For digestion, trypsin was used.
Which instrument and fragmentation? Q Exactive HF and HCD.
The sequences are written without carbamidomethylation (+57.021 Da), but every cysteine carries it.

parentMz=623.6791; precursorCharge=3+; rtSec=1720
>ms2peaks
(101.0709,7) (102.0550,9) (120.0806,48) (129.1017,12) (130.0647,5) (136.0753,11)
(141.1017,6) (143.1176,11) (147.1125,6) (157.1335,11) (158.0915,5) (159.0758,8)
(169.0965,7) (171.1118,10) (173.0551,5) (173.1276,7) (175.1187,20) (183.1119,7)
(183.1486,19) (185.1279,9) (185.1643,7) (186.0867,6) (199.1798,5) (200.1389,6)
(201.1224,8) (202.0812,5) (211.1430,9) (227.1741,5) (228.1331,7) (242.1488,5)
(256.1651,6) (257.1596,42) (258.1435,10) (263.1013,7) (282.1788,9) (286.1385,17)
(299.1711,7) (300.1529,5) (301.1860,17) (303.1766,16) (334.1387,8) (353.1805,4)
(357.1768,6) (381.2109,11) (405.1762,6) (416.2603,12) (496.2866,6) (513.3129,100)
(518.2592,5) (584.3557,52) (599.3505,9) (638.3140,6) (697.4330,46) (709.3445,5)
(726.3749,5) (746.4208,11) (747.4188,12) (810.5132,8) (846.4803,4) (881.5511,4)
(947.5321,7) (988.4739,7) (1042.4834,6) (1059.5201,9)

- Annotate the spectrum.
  {"513.3129": "y5", "584.3557": "y6", "120.0806": "imm. F", "697.4330": "y7", "257.1596": "y5²⁺", "175.1187": "y1", "183.1486": "int PI-CO", "286.1385": "b3", "303.1766": "y3", "416.2603": "y4", "143.1176": "int GL-CO", "157.1335": "int LA-CO", "258.1435": "a3", "171.1118": "int GL", "211.1430": "int PI", "185.1279": "int LA", "282.1788": "int LAP", "810.5132": "y8", "334.1387": "int AFD", "299.1711": "int LAN", "228.1331": "int NL", "988.4739": "b10", "263.1013": "int FD", "169.0965": "int AP", "200.1389": "int NL-CO", "496.2866": "y5-NH3", "638.3140": "b7-NH3", "1042.4834": "b11-NH3", "186.0867": "int AN", "357.1768": "b4", "405.1762": "int AAFD", "141.1017": "int AP-CO", "256.1651": "int LAA", "709.3445": "b8-NH3", "173.0551": "b2", "300.1529": "int DAL", "726.3749": "b8", "242.1488": "int GLA", "227.1741": "int LL", "158.0915": "y1-NH3", "199.1798": "int LL-CO", "881.5511": "y9"}

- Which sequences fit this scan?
  DGLANLAAFDALLAPIAGR
Certainty: 99%
Competing matches: none found

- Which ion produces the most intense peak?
  m/z 513.3129 is identified as y5, representing the last 5 residues (PIAGR), charge 1+.